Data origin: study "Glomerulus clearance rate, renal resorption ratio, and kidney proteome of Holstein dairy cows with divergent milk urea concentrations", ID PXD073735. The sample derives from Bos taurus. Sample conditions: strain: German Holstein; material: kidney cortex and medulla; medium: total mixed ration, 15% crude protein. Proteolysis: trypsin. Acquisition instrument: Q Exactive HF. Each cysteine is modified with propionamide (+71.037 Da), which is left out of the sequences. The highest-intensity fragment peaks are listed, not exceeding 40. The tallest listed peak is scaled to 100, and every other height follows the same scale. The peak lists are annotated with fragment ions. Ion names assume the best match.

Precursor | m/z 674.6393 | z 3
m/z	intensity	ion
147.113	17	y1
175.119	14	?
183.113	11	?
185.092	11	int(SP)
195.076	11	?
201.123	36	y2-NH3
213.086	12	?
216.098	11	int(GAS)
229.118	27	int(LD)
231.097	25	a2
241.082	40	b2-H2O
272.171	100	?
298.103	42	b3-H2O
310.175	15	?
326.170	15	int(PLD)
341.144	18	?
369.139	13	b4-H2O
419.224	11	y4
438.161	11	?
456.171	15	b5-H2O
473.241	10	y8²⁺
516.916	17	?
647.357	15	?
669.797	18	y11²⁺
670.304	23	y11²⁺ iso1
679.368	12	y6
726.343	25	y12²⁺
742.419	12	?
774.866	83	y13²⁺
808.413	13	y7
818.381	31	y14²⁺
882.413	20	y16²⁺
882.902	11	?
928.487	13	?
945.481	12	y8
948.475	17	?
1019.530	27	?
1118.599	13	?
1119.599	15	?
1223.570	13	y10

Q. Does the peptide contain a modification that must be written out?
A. Negative.

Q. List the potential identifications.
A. EEGASPLDYDHELFSNAK [confident]

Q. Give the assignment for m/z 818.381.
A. m/z 818.381 is identified as y14²⁺, representing the last 14 residues (SPLDYDHELFSNAK), charge 2+.

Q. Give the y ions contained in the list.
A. y1, y4, y6, y7, y8, y10, y11, y12, y13, y14 and y16.